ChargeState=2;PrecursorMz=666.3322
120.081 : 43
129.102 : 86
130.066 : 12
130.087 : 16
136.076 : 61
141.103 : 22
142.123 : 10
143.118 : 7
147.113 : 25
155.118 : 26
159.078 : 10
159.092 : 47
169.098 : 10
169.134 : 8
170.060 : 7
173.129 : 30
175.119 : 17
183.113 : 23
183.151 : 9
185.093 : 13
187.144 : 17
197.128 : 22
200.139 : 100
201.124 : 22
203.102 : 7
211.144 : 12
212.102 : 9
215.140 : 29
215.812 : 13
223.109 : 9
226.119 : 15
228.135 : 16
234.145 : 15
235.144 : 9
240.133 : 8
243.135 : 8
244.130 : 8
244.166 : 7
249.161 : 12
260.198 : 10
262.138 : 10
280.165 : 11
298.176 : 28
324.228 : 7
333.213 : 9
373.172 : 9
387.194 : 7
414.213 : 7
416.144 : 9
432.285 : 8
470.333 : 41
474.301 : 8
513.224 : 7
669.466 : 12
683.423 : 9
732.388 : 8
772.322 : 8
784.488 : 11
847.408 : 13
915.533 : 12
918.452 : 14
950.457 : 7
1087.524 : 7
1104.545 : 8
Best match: NIWADNADVVSK
Chance of being right: 0.99
Theoretical neutral mass: 1330.6517 Da
Error: -1.4 ppm
Explained intensity: 34%
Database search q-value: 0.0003
Interpreted peaks:
ion	m/z
y1-H2O	129.102
y1-NH3	130.087
y1	147.113
imm(W)	159.092
a2	200.139
b2	228.135
y2	234.145
y3	333.213
b3	414.213
internal DNAD	416.144
y4	432.285
y7	732.388
y8	847.408
y9	918.452

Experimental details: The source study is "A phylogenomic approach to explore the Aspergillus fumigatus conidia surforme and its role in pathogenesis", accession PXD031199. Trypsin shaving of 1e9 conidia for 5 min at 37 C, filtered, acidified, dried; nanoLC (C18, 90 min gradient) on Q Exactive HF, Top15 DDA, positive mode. Experimental condition: material: conidial surface peptides (trypsin shaving); medium: potato dextrose agar. Proteolysis was carried out with trypsin. Acquisition instrument: Q Exactive HF.